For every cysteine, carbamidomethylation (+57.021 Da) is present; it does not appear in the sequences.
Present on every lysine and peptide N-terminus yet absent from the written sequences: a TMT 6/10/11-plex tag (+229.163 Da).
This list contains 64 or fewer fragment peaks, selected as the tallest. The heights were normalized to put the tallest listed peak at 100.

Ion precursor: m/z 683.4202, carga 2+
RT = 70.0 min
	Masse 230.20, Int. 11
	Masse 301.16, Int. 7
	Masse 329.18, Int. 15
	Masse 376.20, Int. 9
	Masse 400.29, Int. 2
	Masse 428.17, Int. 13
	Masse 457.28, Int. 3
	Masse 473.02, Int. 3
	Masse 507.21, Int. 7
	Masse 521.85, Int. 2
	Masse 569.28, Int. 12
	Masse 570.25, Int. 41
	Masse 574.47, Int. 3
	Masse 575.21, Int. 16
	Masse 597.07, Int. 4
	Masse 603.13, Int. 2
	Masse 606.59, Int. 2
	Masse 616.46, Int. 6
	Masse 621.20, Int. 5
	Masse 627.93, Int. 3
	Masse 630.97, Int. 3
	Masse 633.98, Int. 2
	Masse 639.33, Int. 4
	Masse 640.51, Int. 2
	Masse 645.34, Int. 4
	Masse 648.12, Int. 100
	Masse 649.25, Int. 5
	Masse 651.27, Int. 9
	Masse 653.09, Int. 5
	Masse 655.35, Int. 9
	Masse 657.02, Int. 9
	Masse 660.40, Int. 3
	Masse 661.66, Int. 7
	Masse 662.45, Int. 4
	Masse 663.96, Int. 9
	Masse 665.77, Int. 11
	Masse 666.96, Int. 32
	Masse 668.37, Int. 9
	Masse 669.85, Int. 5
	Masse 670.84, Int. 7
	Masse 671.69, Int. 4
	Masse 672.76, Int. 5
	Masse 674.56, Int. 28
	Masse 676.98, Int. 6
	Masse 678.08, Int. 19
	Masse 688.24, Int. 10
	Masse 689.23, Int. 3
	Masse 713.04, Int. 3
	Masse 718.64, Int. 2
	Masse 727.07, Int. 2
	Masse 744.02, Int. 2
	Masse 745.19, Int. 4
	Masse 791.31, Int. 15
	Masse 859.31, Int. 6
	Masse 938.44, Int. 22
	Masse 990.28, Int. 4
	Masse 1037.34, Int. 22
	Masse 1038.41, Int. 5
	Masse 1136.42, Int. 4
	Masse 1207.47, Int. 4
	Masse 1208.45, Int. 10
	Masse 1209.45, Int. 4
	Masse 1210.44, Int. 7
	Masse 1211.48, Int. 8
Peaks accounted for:
* 301.16 = a1
* 329.18 = b1
* 376.20 = y1
* 400.29 = a2
* 428.17 = b2
* 507.21 = y2
* 575.21 = b3
* 603.13 = y3-H2O
* 621.20 = y3
* 674.56 = precursor-H2O^2+
* 678.08 = y4
* 688.24 = b4
* 689.23 = b4 isotope
* 745.19 = b5
* 791.31 = y5
* 859.31 = b6
* 938.44 = y6
* 990.28 = b7
* 1037.34 = y7
* 1038.41 = y7 isotope
Possible identities:
#1 VVFLGNMK (confident)
Modified residues: only the fixed ones
Calculated monoisotopic mass: 1364.8256 Da
Order not fixed by the main ion series: none

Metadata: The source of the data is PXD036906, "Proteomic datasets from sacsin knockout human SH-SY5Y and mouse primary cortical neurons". The sample is from Mus musculus. Enzymatic digestion was performed using trypsin. Fragmentation by CID. The fragment scans are low resolution (about ±0.5 m/z).